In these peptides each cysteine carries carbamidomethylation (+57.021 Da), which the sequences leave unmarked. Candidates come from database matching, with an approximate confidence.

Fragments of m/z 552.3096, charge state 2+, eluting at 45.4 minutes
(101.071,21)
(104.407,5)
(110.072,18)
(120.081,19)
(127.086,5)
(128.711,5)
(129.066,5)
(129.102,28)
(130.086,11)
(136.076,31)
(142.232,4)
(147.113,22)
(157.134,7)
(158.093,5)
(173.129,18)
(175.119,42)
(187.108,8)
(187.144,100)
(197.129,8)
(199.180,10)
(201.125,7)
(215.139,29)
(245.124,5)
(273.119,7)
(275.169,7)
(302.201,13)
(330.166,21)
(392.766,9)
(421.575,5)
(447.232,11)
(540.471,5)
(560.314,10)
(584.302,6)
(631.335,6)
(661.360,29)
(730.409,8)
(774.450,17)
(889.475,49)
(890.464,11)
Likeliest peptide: TLDITLGQSR, good
PTMs: none
Chemical formula: C46H82N14O17
Backbone bonds with an ion: 6 of 9
Neutral mass: 1102.605 Da
Order not fixed by the main ion series: T1-L2, G7-S9
Peak assignments: immonium Q at 101.07 | y1-NH3 at 158.09 | y1 at 175.12 | a2 at 187.14 | b2-H2O at 197.13 | b2 at 215.14 | y2-NH3 at 245.12 | internal GQS at 273.12 | b3 at 330.17 | y4 at 447.23 | y5 at 560.31 | y6 at 661.36 | y7 at 774.45 | y8 at 889.48

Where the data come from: The material is from Phaeodactylum tricornutum. Sample details: strain: Pt1 CCMP2561; material: cells; time: 7 days. Protease for the digest: trypsin. Peptides were fragmented with HCD and the spectra were recorded on Q Exactive HF.